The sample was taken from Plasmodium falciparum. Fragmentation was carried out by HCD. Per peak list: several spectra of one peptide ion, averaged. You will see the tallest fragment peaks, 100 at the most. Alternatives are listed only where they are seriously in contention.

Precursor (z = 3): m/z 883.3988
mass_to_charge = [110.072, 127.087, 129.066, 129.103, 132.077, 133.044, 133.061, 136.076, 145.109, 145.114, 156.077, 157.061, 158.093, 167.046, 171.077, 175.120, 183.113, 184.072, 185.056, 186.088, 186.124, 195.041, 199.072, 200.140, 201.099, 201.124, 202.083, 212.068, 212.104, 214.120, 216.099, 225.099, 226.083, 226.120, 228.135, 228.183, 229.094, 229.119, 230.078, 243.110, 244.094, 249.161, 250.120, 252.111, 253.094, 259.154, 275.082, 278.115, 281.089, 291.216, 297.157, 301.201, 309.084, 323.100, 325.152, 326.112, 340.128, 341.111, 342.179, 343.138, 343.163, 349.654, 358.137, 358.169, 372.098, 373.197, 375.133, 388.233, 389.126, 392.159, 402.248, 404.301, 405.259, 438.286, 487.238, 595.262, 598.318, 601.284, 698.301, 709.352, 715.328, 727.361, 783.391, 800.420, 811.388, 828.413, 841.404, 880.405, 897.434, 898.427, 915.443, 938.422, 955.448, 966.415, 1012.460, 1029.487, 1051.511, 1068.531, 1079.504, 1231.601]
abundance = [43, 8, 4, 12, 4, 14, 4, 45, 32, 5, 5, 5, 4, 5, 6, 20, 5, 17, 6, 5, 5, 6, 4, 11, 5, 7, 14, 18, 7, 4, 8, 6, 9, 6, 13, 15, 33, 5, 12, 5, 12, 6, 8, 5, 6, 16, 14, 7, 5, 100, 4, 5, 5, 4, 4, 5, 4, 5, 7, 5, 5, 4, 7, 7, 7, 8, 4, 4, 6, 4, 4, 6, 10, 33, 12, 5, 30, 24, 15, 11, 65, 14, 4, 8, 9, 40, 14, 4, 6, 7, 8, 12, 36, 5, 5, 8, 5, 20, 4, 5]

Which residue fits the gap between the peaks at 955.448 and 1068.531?
Measured gap 113.083 versus residue mass 113.084: a match to leucine or isoleucine (L/I).

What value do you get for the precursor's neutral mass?
2647.175 Da, calculated as (m/z − 1.00728) × 3.

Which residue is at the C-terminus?
Lysine, K.

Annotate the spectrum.
291.216: y1, 438.286: y2, 598.318: y3, 727.361: y4, 841.404: y5, 955.448: y6, 1068.531: y7, 1231.601: y8, 259.154: b1, 373.197: b2, 487.238: b3, 601.284: b4, 715.328: b5, 828.413: b6, 915.443: b7, 1029.487: b8, 709.352: y4-H2O, 938.422: y6-NH3, 1051.511: y7-NH3, 698.301: b5-NH3, 811.388: b6-NH3, 897.434: b7-H2O, 898.427: b7-NH3, 1012.460: b8-NH3, 800.420: a6, 183.113: internal IS-H2O, 184.072: internal SN-H2O, 200.140: internal NI-CO, 201.099: internal NN-CO, 201.124: internal IS, 202.083: internal SN, 216.099: internal NE-CO, 226.083: internal NE-H2O, 228.135: internal NI, 229.094: internal NN, 244.094: internal NE, 250.120: internal NY-CO, 275.082: internal NC[+57.0215], 278.115: internal NY, 340.128: internal NNE-H2O, 342.179: internal NNI, 343.138: internal NNN, 358.137: internal NNE, 389.126: internal NC[+57.0215]N, 392.159: internal NNY, 133.044: imm C(cam), 136.076: imm Y, 145.109: cleaved tag

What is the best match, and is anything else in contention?
[+144.1021]-NNNNNISNC[+57.0215]NNYINNEC[+57.0215]FK[+144.1021] (99%)

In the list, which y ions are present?
y1, y2, y3, y4, y5, y6, y7 and y8.

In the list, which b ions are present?
b1, b2, b3, b4, b5, b6, b7 and b8.

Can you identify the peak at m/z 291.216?
Ion y1 is the peak at m/z 291.216: the last residue (K), charge 1+.